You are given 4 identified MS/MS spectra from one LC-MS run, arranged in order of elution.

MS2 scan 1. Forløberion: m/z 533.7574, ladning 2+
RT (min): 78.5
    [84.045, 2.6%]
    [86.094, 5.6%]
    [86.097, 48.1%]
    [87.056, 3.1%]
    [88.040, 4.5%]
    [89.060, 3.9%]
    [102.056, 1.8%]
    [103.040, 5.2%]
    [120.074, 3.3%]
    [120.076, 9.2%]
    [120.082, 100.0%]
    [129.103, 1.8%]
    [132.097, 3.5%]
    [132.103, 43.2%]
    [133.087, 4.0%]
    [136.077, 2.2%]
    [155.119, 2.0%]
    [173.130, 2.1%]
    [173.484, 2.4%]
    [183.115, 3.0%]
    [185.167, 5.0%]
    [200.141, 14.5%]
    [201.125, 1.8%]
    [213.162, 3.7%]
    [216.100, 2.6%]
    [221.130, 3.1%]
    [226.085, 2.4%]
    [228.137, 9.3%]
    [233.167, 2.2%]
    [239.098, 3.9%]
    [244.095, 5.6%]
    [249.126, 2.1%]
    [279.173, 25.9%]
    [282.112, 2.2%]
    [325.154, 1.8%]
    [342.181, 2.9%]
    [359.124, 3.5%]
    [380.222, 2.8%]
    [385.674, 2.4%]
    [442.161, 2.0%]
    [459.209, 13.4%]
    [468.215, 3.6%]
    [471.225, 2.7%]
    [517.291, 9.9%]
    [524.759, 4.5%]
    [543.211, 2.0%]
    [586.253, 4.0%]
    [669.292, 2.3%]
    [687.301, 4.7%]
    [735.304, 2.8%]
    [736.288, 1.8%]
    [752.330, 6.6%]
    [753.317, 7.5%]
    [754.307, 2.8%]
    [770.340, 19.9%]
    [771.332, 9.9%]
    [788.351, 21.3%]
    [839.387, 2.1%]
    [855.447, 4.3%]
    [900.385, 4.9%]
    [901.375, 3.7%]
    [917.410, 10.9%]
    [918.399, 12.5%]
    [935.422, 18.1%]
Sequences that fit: {"NLNEDTTFL": 0.99}
Peak annotations:
    [84.045, 2.6%] immonium E-H2O
    [86.094, 5.6%] unknown
    [86.097, 48.1%] immonium L/I
    [87.056, 3.1%] a1
    [88.040, 4.5%] immonium D
    [89.060, 3.9%] unknown
    [102.056, 1.8%] immonium E
    [103.040, 5.2%] unknown
    [120.074, 3.3%] unknown
    [120.076, 9.2%] unknown
    [120.082, 100.0%] immonium F
    [129.103, 1.8%] unknown
    [132.097, 3.5%] unknown
    [132.103, 43.2%] y1
    [133.087, 4.0%] unknown
    [136.077, 2.2%] unknown
    [155.119, 2.0%] unknown
    [173.130, 2.1%] unknown
    [173.484, 2.4%] unknown
    [183.115, 3.0%] unknown
    [185.167, 5.0%] unknown
    [200.141, 14.5%] a2
    [201.125, 1.8%] unknown
    [213.162, 3.7%] unknown
    [216.100, 2.6%] int NE-CO
    [221.130, 3.1%] int TF-CO
    [226.085, 2.4%] int NE-H2O
    [228.137, 9.3%] b2
    [233.167, 2.2%] unknown
    [239.098, 3.9%] unknown
    [244.095, 5.6%] int NE
    [249.126, 2.1%] int TF
    [279.173, 25.9%] y2
    [282.112, 2.2%] unknown
    [325.154, 1.8%] b3-NH3
    [342.181, 2.9%] b3
    [359.124, 3.5%] int NED
    [380.222, 2.8%] y3
    [385.674, 2.4%] unknown
    [442.161, 2.0%] unknown
    [459.209, 13.4%] unknown
    [468.215, 3.6%] unknown
    [471.225, 2.7%] b4
    [517.291, 9.9%] unknown
    [524.759, 4.5%] prec-H2O^2
    [543.211, 2.0%] unknown
    [586.253, 4.0%] b5
    [669.292, 2.3%] b6-H2O
    [687.301, 4.7%] b6
    [735.304, 2.8%] unknown
    [736.288, 1.8%] unknown
    [752.330, 6.6%] unknown
    [753.317, 7.5%] unknown
    [754.307, 2.8%] unknown
    [770.340, 19.9%] b7-H2O
    [771.332, 9.9%] b7-NH3
    [788.351, 21.3%] b7
    [839.387, 2.1%] y7
    [855.447, 4.3%] unknown
    [900.385, 4.9%] unknown
    [901.375, 3.7%] unknown
    [917.410, 10.9%] b8-H2O
    [918.399, 12.5%] b8-NH3
    [935.422, 18.1%] b8

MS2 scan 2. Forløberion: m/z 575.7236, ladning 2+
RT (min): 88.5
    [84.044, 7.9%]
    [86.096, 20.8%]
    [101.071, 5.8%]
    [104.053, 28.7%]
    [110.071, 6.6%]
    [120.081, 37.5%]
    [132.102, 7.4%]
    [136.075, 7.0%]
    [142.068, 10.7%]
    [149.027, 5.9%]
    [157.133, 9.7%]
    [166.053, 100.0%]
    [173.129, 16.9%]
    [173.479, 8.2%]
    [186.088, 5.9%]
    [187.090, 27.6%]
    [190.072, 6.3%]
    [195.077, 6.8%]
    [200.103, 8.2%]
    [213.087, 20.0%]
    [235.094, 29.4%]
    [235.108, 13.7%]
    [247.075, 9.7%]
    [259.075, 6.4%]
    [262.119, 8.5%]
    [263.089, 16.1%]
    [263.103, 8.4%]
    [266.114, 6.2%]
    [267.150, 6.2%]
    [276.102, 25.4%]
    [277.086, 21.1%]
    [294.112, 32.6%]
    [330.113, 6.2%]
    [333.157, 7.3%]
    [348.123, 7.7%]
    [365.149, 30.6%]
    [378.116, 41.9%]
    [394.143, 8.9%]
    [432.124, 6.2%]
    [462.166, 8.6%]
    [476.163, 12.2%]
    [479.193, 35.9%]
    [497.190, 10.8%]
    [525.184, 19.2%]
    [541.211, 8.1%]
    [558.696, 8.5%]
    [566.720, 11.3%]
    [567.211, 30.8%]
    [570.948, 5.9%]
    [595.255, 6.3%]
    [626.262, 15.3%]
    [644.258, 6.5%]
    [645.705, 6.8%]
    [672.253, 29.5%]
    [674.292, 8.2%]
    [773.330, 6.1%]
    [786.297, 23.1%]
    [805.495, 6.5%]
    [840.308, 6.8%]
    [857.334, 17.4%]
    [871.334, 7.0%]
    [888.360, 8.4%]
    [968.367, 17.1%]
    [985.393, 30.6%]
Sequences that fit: {"MMDFFNAQM(ox)": 0.99}
Peak annotations:
    [84.044, 7.9%] immonium Q-NH3
    [86.096, 20.8%] unknown
    [101.071, 5.8%] immonium Q
    [104.053, 28.7%] immonium M
    [110.071, 6.6%] unknown
    [120.081, 37.5%] immonium F
    [132.102, 7.4%] unknown
    [136.075, 7.0%] unknown
    [142.068, 10.7%] unknown
    [149.027, 5.9%] unknown
    [157.133, 9.7%] unknown
    [166.053, 100.0%] y1
    [173.129, 16.9%] unknown
    [173.479, 8.2%] unknown
    [186.088, 5.9%] int NA
    [187.090, 27.6%] unknown
    [190.072, 6.3%] unknown
    [195.077, 6.8%] unknown
    [200.103, 8.2%] int AQ
    [213.087, 20.0%] unknown
    [235.094, 29.4%] a2
    [235.108, 13.7%] int DF-CO
    [247.075, 9.7%] int MD
    [259.075, 6.4%] unknown
    [262.119, 8.5%] int FN
    [263.089, 16.1%] b2
    [263.103, 8.4%] int DF
    [266.114, 6.2%] unknown
    [267.150, 6.2%] unknown
    [276.102, 25.4%] y2-H2O
    [277.086, 21.1%] y2-NH3
    [294.112, 32.6%] y2
    [330.113, 6.2%] unknown
    [333.157, 7.3%] int FNA
    [348.123, 7.7%] y3-NH3
    [365.149, 30.6%] y3
    [378.116, 41.9%] b3
    [394.143, 8.9%] int MDF
    [432.124, 6.2%] unknown
    [462.166, 8.6%] y4-NH3
    [476.163, 12.2%] unknown
    [479.193, 35.9%] y4
    [497.190, 10.8%] a4
    [525.184, 19.2%] b4
    [541.211, 8.1%] int MDFF
    [558.696, 8.5%] unknown
    [566.720, 11.3%] prec-H2O^2
    [567.211, 30.8%] prec-NH3^2
    [570.948, 5.9%] unknown
    [595.255, 6.3%] unknown
    [626.262, 15.3%] y5
    [644.258, 6.5%] a5
    [645.705, 6.8%] unknown
    [672.253, 29.5%] b5
    [674.292, 8.2%] unknown
    [773.330, 6.1%] y6
    [786.297, 23.1%] b6
    [805.495, 6.5%] unknown
    [840.308, 6.8%] b7-NH3
    [857.334, 17.4%] b7
    [871.334, 7.0%] y7-NH3
    [888.360, 8.4%] y7
    [968.367, 17.1%] b8-NH3
    [985.393, 30.6%] b8

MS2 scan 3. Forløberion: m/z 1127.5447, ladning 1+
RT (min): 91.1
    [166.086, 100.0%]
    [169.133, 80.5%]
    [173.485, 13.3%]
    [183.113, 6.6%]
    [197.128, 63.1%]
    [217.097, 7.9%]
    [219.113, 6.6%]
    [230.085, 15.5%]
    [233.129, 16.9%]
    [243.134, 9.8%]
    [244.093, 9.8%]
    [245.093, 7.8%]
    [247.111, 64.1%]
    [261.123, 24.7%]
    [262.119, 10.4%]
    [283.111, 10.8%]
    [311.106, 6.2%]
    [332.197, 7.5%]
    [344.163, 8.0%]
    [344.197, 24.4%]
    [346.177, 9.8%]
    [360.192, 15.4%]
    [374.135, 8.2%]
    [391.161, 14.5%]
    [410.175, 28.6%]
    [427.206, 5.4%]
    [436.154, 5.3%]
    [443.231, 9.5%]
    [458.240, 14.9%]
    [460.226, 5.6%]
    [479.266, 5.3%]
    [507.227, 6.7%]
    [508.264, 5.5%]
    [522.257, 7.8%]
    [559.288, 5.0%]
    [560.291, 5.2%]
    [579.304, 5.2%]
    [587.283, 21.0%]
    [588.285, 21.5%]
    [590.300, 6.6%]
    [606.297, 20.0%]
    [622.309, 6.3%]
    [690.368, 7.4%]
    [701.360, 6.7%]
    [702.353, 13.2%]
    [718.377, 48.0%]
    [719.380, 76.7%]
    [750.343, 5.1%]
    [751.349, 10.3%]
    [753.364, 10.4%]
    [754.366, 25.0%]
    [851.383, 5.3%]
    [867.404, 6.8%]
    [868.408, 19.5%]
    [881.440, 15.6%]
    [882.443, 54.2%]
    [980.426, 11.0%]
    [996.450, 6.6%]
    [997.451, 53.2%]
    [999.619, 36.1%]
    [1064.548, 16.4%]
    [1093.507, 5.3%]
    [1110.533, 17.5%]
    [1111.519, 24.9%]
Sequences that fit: {"VM(ox)YPVFNEL": 0.99}
Peak annotations:
    [166.086, 100.0%] unknown
    [169.133, 80.5%] unknown
    [173.485, 13.3%] unknown
    [183.113, 6.6%] b2-CH4SO
    [197.128, 63.1%] unknown
    [217.097, 7.9%] unknown
    [219.113, 6.6%] unknown
    [230.085, 15.5%] unknown
    [233.129, 16.9%] unknown
    [243.134, 9.8%] y2-H2O
    [244.093, 9.8%] unknown
    [245.093, 7.8%] unknown
    [247.111, 64.1%] b2
    [261.123, 24.7%] unknown
    [262.119, 10.4%] unknown
    [283.111, 10.8%] unknown
    [311.106, 6.2%] unknown
    [332.197, 7.5%] unknown
    [344.163, 8.0%] unknown
    [344.197, 24.4%] int PVF
    [346.177, 9.8%] b3-CH4SO
    [360.192, 15.4%] int YPV
    [374.135, 8.2%] unknown
    [391.161, 14.5%] int FNE
    [410.175, 28.6%] b3
    [427.206, 5.4%] unknown
    [436.154, 5.3%] unknown
    [443.231, 9.5%] b4-CH4SO
    [458.240, 14.9%] int PVFN
    [460.226, 5.6%] unknown
    [479.266, 5.3%] unknown
    [507.227, 6.7%] b4
    [508.264, 5.5%] unknown
    [522.257, 7.8%] y4
    [559.288, 5.0%] unknown
    [560.291, 5.2%] unknown
    [579.304, 5.2%] unknown
    [587.283, 21.0%] int PVFNE
    [588.285, 21.5%] b5-H2O
    [590.300, 6.6%] unknown
    [606.297, 20.0%] b5
    [622.309, 6.3%] unknown
    [690.368, 7.4%] unknown
    [701.360, 6.7%] unknown
    [702.353, 13.2%] unknown
    [718.377, 48.0%] y6
    [719.380, 76.7%] unknown
    [750.343, 5.1%] unknown
    [751.349, 10.3%] unknown
    [753.364, 10.4%] b6
    [754.366, 25.0%] unknown
    [851.383, 5.3%] unknown
    [867.404, 6.8%] b7
    [868.408, 19.5%] unknown
    [881.440, 15.6%] y7
    [882.443, 54.2%] unknown
    [980.426, 11.0%] unknown
    [996.450, 6.6%] b8
    [997.451, 53.2%] unknown
    [999.619, 36.1%] unknown
    [1064.548, 16.4%] unknown
    [1093.507, 5.3%] unknown
    [1110.533, 17.5%] unknown
    [1111.519, 24.9%] unknown

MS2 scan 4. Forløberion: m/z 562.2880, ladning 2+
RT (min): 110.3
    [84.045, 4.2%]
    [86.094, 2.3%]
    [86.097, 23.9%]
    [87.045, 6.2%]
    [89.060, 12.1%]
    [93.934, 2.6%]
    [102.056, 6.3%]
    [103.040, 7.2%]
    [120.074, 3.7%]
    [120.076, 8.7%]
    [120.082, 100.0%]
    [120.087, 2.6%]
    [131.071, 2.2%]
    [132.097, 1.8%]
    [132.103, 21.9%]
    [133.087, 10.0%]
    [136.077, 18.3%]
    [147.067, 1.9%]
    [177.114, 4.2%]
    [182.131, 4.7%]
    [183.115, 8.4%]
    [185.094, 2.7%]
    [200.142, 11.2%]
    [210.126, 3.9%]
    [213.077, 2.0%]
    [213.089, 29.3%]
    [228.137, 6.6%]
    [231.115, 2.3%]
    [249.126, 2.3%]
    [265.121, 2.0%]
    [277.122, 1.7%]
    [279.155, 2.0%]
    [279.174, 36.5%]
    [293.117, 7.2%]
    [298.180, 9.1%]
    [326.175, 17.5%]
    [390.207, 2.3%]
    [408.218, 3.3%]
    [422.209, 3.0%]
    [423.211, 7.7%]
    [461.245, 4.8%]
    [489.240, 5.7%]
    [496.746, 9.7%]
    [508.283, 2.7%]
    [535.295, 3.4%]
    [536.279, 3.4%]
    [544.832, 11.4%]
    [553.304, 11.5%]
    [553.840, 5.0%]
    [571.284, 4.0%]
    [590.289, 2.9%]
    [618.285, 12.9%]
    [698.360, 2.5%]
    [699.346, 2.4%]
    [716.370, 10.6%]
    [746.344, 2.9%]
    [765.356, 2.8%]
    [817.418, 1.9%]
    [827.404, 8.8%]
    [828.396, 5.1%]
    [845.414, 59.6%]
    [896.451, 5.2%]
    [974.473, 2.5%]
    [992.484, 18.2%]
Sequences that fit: {"QVPDIYEFL": 0.99}
Peak annotations:
    [84.045, 4.2%] immonium E-H2O
    [86.094, 2.3%] unknown
    [86.097, 23.9%] immonium L/I
    [87.045, 6.2%] unknown
    [89.060, 12.1%] unknown
    [93.934, 2.6%] unknown
    [102.056, 6.3%] immonium E
    [103.040, 7.2%] unknown
    [120.074, 3.7%] unknown
    [120.076, 8.7%] unknown
    [120.082, 100.0%] immonium F
    [120.087, 2.6%] unknown
    [131.071, 2.2%] unknown
    [132.097, 1.8%] unknown
    [132.103, 21.9%] y1
    [133.087, 10.0%] unknown
    [136.077, 18.3%] immonium Y
    [147.067, 1.9%] unknown
    [177.114, 4.2%] unknown
    [182.131, 4.7%] unknown
    [183.115, 8.4%] unknown
    [185.094, 2.7%] int PD-CO
    [200.142, 11.2%] a2
    [210.126, 3.9%] b2-H2O
    [213.077, 2.0%] unknown
    [213.089, 29.3%] int PD
    [228.137, 6.6%] b2
    [231.115, 2.3%] unknown
    [249.126, 2.3%] int EF-CO
    [265.121, 2.0%] int YE-CO
    [277.122, 1.7%] int EF
    [279.155, 2.0%] unknown
    [279.174, 36.5%] y2
    [293.117, 7.2%] int YE
    [298.180, 9.1%] unknown
    [326.175, 17.5%] int PDI
    [390.207, 2.3%] y3-H2O
    [408.218, 3.3%] y3
    [422.209, 3.0%] b4-H2O
    [423.211, 7.7%] unknown
    [461.245, 4.8%] unknown
    [489.240, 5.7%] int PDIY
    [496.746, 9.7%] unknown
    [508.283, 2.7%] unknown
    [535.295, 3.4%] b5-H2O
    [536.279, 3.4%] b5-NH3
    [544.832, 11.4%] unknown
    [553.304, 11.5%] b5
    [553.840, 5.0%] unknown
    [571.284, 4.0%] y4
    [590.289, 2.9%] unknown
    [618.285, 12.9%] int PDIYE
    [698.360, 2.5%] b6-H2O
    [699.346, 2.4%] b6-NH3
    [716.370, 10.6%] b6
    [746.344, 2.9%] unknown
    [765.356, 2.8%] int PDIYEF
    [817.418, 1.9%] a7
    [827.404, 8.8%] b7-H2O
    [828.396, 5.1%] unknown
    [845.414, 59.6%] b7
    [896.451, 5.2%] y7
    [974.473, 2.5%] b8-H2O
    [992.484, 18.2%] b8

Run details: Material from Homo sapiens was analysed. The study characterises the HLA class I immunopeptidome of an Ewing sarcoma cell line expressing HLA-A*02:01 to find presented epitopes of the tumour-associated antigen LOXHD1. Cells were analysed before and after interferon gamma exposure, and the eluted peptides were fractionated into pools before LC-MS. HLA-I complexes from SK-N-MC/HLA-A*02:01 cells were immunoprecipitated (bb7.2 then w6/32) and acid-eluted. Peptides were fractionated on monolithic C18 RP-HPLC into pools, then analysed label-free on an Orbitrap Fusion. Recorded for this sample: run type: fraction series; strain: SK-N-MC expressing HLA-A*02:01; material: cells; health: Ewing sarcoma; treatment: interferon gamma; dose: 100 IU/mL; time: 24 h; extract: HLA class I peptides (bb7.2 immunoprecipitation); fraction: 2. The peptides were measured without protease digestion. Spectra from Orbitrap Fusion, fragmentation method HCD.